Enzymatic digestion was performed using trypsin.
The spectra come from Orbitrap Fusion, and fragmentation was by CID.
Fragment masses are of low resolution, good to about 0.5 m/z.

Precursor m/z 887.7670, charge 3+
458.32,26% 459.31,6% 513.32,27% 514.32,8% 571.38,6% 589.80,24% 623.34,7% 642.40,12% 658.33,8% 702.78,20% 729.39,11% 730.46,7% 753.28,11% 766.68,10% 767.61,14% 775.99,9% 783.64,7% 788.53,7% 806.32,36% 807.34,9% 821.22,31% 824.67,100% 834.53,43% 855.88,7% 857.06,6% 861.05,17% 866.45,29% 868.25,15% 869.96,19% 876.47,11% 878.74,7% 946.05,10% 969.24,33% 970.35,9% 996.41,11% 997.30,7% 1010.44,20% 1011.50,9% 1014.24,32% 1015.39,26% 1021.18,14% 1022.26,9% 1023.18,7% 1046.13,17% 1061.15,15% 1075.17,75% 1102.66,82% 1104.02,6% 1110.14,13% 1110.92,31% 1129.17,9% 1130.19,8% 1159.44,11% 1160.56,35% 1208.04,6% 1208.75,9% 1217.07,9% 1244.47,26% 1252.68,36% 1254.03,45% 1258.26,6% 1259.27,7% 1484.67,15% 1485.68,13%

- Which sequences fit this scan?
  [+229.1629]-LDLSAYERPEEDENEEAPVAR
Reliability: almost certain
Other possibilities: nothing close

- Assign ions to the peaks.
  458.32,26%[b2] 459.31,6%[b2 13C] 513.32,27%[y5] 514.32,8%[y5 13C] 571.38,6%[b3] 589.80,24%[none] 623.34,7%[none] 642.40,12%[y6] 658.33,8%[b4] 702.78,20%[b10²⁺] 729.39,11%[b5] 730.46,7%[b5 13C] 753.28,11%[none] 766.68,10%[none] 767.61,14%[none] 775.99,9%[none] 783.64,7%[none] 788.53,7%[none] 806.32,36%[none] 807.34,9%[none] 821.22,31%[y14²⁺] 824.67,100%[b12²⁺] 834.53,43%[none] 855.88,7%[none] 857.06,6%[none] 861.05,17%[none] 866.45,29%[none] 868.25,15%[none] 869.96,19%[none] 876.47,11%[y15-H2O²⁺] 878.74,7%[none] 946.05,10%[b14²⁺] 969.24,33%[none] 970.35,9%[none] 996.41,11%[y9-H2O] 997.30,7%[y9-H2O 13C] 1010.44,20%[b15²⁺] 1011.50,9%[none] 1014.24,32%[y9] 1015.39,26%[none] 1021.18,14%[none] 1022.26,9%[none] 1023.18,7%[none] 1046.13,17%[y18²⁺] 1061.15,15%[none] 1075.17,75%[b16²⁺] 1102.66,82%[y19²⁺] 1104.02,6%[none] 1110.14,13%[none] 1110.92,31%[b17²⁺] 1129.17,9%[none] 1130.19,8%[none] 1159.44,11%[b18²⁺ or b8-H2O] 1160.56,35%[none] 1208.04,6%[none] 1208.75,9%[b19²⁺] 1217.07,9%[none] 1244.47,26%[b20²⁺] 1252.68,36%[none] 1254.03,45%[none] 1258.26,6%[none] 1259.27,7%[none] 1484.67,15%[y13] 1485.68,13%[y13 13C]

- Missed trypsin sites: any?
  No, none.

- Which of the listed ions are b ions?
  b2, b3, b4, b5, b10, b12, b14, b15, b16, b17, b19 and b20.